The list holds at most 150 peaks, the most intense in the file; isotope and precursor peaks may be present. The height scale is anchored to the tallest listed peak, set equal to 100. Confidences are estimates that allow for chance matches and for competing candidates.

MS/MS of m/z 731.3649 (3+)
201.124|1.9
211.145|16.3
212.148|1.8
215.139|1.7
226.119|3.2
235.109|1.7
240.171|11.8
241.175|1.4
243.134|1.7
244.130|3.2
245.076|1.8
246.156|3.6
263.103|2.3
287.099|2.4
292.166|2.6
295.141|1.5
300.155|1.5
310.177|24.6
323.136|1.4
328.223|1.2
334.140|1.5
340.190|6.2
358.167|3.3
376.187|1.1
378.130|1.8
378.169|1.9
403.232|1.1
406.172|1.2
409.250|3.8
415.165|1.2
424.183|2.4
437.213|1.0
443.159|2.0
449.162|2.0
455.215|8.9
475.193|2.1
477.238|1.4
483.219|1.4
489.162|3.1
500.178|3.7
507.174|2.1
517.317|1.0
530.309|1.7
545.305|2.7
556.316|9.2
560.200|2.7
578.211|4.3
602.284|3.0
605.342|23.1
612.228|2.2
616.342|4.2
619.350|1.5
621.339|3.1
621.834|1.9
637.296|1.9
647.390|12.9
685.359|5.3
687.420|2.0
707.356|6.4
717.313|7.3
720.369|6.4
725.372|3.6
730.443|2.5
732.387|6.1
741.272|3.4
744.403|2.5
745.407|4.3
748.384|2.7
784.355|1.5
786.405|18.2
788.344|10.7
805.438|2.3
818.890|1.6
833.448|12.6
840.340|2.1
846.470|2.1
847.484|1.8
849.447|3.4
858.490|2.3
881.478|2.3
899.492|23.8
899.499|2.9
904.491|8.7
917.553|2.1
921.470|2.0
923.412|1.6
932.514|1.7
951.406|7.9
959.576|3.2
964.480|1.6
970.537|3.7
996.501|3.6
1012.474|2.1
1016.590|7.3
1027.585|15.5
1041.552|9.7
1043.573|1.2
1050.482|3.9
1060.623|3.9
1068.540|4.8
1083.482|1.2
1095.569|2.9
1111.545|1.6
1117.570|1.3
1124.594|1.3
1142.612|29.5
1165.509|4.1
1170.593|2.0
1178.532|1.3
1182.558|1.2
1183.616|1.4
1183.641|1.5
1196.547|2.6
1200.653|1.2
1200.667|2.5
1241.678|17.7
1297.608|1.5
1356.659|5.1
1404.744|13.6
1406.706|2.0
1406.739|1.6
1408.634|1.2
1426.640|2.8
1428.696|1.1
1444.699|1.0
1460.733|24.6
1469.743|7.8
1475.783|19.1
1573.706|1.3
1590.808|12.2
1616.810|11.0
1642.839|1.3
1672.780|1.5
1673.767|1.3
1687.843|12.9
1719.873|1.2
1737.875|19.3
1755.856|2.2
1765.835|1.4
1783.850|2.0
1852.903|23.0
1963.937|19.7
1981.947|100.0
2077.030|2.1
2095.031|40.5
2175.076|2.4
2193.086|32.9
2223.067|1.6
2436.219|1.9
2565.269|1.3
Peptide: PIEDFDAYVDKLTEFVYK
Certainty: very high, 99%
Elemental formula: C104H150N20O32; Matched intensity: 57%; Precursor neutral mass: 2191.073 Da
Peak annotations: y16 at 1981.947; y17 at 2095.031; y9 at 1142.612; y2 at 310.177; y7 at 899.492; y15 at 1852.903; y16-H2O at 1963.937; y14 at 1737.875; y12 at 1475.783; y6 at 786.405; y10 at 1241.678; b2 at 211.145; y8 at 1027.585; y11 at 1404.744; y13 at 1590.808; b7 at 788.344; y4 at 556.316; b4 at 455.215; b8 at 951.406; b6 at 717.313; b3 at 340.190; y5 at 685.359; b10 at 1165.509; b9 at 1050.482; y3 at 409.250; int(DK) at 244.130; y10^2 at 621.339; b5 at 602.284; y2-H2O at 292.166; y7-H2O at 881.478; int(DF) at 263.103; a15 at 1755.856; y17-H2O at 2077.030; int(EDFD) at 507.174; b15 at 1783.850; int(YVD) at 378.169; int(ED) at 245.076; b2 13C at 212.148; int(DFD) at 378.130; int(LT) at 215.139; int(IE) at 243.134; int(AY) at 235.109; a8 at 923.412; b14^2 at 818.890; int(FDA) at 334.140; int(TEFV) at 477.238; b15-H2O at 1765.835; y9-H2O at 1124.594; y14-H2O at 1719.873; int(EFV) at 376.187

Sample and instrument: The sample under study is from Enterobacter cloacae. The sample: strain: ATCC 23355; material: cell lysate; extract: streptavidin enrichment of click-labelled proteins. Proteins were cut into peptides with trypsin. Mass spectrometer: Q Exactive Plus. Fragment peaks have been charge-reduced to 1+ wherever their charge could be determined.